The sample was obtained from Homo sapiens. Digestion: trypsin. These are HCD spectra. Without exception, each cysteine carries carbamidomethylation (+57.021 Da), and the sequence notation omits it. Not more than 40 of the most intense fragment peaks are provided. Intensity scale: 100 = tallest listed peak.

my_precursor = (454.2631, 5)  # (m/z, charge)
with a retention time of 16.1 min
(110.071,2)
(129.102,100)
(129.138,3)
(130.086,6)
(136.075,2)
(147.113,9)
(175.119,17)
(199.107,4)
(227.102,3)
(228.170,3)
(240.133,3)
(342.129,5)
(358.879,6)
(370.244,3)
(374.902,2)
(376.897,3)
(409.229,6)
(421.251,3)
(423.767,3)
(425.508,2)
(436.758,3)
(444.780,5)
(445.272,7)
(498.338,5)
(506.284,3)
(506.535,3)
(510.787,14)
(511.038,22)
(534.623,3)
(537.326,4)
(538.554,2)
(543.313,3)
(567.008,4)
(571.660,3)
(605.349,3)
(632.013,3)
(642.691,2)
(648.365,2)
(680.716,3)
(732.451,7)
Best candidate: VKPEDKKEEKEKPKKEVAK [probable]
Modified residues: none | Calculated mass: 2266.2896 Da | Precursor error: -4.6 ppm | Explained intensity: 45% | Cleavages seen: 5 of 18 | Protein match: Microtubule-associated protein 1B (MAP1B, P46821) | Neutral mass: 2266.279 Da | Order not shown by the fragments: V1-K2, K6-A18
Fragment matches: [(129.102, "y1-H2O"), (147.113, "y1"), (130.086, "y1-NH3"), (567.008, "y14 3+"), (680.716, "y17 3+"), (228.170, "b2"), (605.349, "y15 3+"), (648.365, "y16 3+")]